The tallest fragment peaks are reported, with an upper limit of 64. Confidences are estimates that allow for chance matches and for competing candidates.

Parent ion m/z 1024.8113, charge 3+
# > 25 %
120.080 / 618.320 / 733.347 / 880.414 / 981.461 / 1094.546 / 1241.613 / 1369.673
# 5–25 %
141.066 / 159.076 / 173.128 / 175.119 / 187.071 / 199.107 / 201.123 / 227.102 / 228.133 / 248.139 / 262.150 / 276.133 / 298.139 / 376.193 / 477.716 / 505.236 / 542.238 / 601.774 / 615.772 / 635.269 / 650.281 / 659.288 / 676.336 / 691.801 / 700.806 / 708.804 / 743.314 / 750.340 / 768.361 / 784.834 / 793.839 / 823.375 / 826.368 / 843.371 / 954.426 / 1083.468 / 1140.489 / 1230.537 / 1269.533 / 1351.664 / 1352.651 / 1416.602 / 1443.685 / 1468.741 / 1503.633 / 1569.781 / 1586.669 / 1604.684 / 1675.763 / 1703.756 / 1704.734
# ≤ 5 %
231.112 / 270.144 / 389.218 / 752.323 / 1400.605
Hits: {"GEPEAGREQGEEFSTVQFLTFDLENSR": 0.95}
Molecular formula: C132H198N36O49
Theoretical neutral mass: 3071.4108 Da
Intensity explained: 82%
Cleavages seen: 19 of 26
Observed mass: 3071.412 Da
Peaks accounted for: 120.080 immonium F, 159.076 a(2), 173.128 int TV-CO, 175.119 y(1), 187.071 b(2), 199.107 int EP-CO, 201.123 int TV, 227.102 int EP, 228.133 int VQ, 248.139 int QF-CO, 262.150 y(2), 276.133 int QF, 298.139 int PEA, 376.193 y(3), 389.218 int QFL, 477.716 b(9)^2, 505.236 y(4), 618.320 y(5), 635.269 b(12)^2, 676.336 y(11)-H2O^2, 708.804 b(13)^2, 733.347 y(6), 743.314 b(14)-H2O^2, 752.323 b(14)^2, 793.839 b(15)-H2O^2, 826.368 b(8), 843.371 b(16)-H2O^2, 880.414 y(7), 954.426 b(9), 981.461 y(8), 1094.546 y(9), 1140.489 b(11), 1241.613 y(10), 1269.533 b(12), 1351.664 y(11)-H2O, 1352.651 y(11)-NH3, 1369.673 y(11), 1416.602 b(13), 1443.685 y(25)^2, 1468.741 y(12), 1503.633 b(14), 1569.781 y(13), 1586.669 b(15)-H2O, 1604.684 b(15), 1675.763 a(16), 1703.756 b(16)

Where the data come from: Recorded for this sample: organism: Metallosphaera javensis; material: whole cells; treatment: none (host monoculture). Proteins were proteolysed with trypsin. The instrument in this experiment was Orbitrap Exploris 480; ions were fragmented by HCD.